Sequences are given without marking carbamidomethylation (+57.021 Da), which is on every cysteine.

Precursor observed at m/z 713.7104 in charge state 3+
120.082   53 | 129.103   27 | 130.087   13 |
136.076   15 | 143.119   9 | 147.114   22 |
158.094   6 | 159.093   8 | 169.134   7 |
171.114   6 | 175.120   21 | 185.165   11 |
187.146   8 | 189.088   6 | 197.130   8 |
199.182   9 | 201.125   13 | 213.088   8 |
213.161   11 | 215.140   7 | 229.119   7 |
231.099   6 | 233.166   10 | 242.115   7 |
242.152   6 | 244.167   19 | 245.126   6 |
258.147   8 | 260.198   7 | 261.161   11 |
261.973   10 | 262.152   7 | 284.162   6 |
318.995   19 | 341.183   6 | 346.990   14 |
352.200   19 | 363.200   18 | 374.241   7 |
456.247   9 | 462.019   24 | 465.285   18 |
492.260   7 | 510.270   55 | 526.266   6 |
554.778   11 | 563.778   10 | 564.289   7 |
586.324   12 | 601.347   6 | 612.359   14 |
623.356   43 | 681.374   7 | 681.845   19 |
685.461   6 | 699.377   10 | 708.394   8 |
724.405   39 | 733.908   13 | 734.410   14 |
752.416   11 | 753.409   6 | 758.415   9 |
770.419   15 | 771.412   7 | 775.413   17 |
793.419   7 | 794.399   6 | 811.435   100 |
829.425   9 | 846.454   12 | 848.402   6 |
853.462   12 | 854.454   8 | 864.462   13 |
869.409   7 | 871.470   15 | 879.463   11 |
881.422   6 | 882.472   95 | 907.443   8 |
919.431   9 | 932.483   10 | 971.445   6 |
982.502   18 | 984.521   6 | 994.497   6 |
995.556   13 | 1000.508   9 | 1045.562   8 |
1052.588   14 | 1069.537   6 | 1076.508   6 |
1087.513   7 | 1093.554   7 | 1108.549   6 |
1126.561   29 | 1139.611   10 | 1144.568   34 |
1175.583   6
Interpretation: LTHLFSATESGLASTLFTSR
Est. probability: 99%
PTMs: none
Calculated monoisotopic mass: 2138.1008 Da
Cleavages seen: 17 of 19
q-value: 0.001
Observed mass: 2138.109 Da
Residues the ladder does not order: L1-T2, S6-A7
Ions assigned: 120.082 immonium F | 143.119 internal GL-CO | 158.094 y1-NH3 | 171.114 internal GL | 175.120 y1 | 187.146 a2 | 189.088 internal ST | 197.130 b2-H2O | 213.088 internal TE-H2O | 215.140 b2 | 231.099 internal TE | 233.166 internal LF-CO | 242.152 internal GLA | 245.126 y2-NH3 | 258.147 internal SGL | 261.161 internal LF | 262.152 y2 | 352.200 b3 | 363.200 y3 | 465.285 b4 | 492.260 y4-H2O | 510.270 y4 | 563.778 b11-H2O²⁺ | 612.359 b5 | 623.356 y5 | 681.374 b6-H2O | 724.405 y6 | 752.416 b7-H2O | 770.419 b7 | 793.419 y7-H2O | 811.435 y7 | 853.462 b8-H2O | 864.462 y8-H2O | 871.470 b8 | 882.472 y8 | 982.502 b9-H2O | 995.556 y9 | 1000.508 b9 | 1052.588 y10 | 1069.537 b10-H2O | 1126.561 b11-H2O | 1139.611 y11 | 1144.568 b11

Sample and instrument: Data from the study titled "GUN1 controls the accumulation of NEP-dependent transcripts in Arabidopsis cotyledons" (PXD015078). The specimen is from Arabidopsis thaliana. Recorded for this sample: strain: Col-0; genotype: wild type; material: seedlings (cotyledons); treatment: lincomycin; time: 6 days after sowing; extract: soluble protein fraction. Protease: trypsin. The data come from Q Exactive.